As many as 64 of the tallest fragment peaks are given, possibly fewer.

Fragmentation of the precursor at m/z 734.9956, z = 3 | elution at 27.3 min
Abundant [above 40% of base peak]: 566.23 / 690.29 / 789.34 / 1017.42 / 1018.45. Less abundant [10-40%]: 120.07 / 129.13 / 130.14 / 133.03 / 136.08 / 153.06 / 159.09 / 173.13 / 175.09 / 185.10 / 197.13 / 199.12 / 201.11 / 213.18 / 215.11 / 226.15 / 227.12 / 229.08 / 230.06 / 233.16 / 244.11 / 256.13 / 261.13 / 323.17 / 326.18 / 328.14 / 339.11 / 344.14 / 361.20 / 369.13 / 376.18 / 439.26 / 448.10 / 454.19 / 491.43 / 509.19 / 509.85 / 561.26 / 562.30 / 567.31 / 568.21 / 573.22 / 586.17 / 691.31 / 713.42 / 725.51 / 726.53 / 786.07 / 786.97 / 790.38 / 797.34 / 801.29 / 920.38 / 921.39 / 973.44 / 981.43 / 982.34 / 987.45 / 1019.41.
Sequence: ELNDNNNDQEPMVELSWR
Certainty: probable
Other possibilities: n/a
PTMs: none
Elemental formula: C91H139N27O35S
Theoretical neutral mass: 2201.9648 Da
Backbone bonds with an ion: 9 of 17
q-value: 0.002
Protein: Smrter, isoform G (Smr, M9PGZ8)
Species: Drosophila melanogaster
Order not shown by the fragments: E1-N5, N6-E10
Marked peaks:
m/z 159.09: immonium W
m/z 175.09: y1
m/z 215.11: a2
m/z 339.11: b3-H2O
m/z 344.14: y2-NH3
m/z 361.20: y2
m/z 448.10: y3
m/z 509.19: y8 2+
m/z 561.26: y4
m/z 562.30: y4 isotope
m/z 586.17: b5
m/z 690.29: y5
m/z 691.31: y5 isotope
m/z 789.34: y6
m/z 790.38: y6 isotope
m/z 920.38: y7
m/z 921.39: y7 isotope
m/z 1017.42: y8
m/z 1018.45: y8 isotope

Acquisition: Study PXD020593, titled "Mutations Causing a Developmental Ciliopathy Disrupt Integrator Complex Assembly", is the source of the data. Organisms in this study: Drosophila melanogaster and Homo sapiens. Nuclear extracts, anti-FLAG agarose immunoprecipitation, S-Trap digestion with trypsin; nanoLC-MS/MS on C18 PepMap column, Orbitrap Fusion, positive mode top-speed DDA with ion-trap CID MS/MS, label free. Sample details: strain: S2. The protease used was trypsin. Spectra from Orbitrap Fusion. The fragment scans are low resolution (about ±0.5 m/z).